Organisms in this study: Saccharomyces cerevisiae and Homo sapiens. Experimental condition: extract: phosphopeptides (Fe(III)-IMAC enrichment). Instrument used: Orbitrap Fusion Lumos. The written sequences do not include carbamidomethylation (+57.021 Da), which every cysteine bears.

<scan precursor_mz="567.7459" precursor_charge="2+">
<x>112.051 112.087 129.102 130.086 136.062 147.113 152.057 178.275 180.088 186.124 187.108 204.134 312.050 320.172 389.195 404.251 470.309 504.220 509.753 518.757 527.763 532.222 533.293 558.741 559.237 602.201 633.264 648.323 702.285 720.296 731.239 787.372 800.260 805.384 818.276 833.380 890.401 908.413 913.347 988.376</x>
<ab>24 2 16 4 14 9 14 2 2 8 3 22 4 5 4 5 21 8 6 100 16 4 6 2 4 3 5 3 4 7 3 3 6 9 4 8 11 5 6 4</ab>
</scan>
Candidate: RYS(ph)DESLGK
Probability correct: 99%
Modifications: phosphorylation on S3
Molecular formula: C44H72N13O20P
Error: +1.6 ppm
Intensity explained: 67%
Backbone bonds with an ion: 7 of 8
Neutral mass: 1133.477 Da
Peak labels:
112.087,imm. R-NH3
129.102,y1-H2O
130.086,y1-NH3
147.113,y1
186.124,y2-H2O
187.108,y2-NH3
204.134,y2
320.172,b2
389.195,b3-H3PO4
404.251,y4
504.220,b4-H3PO4
518.757,parent-H3PO4++
533.293,y5
558.741,parent-H2O++
559.237,parent-NH3++
602.201,b4
633.264,b5-H3PO4
648.323,y6
720.296,b6-H3PO4
731.239,b5
800.260,b6-H2O
818.276,b6
833.380,b7-H3PO4
890.401,b8-H3PO4
913.347,b7-H2O
988.376,b8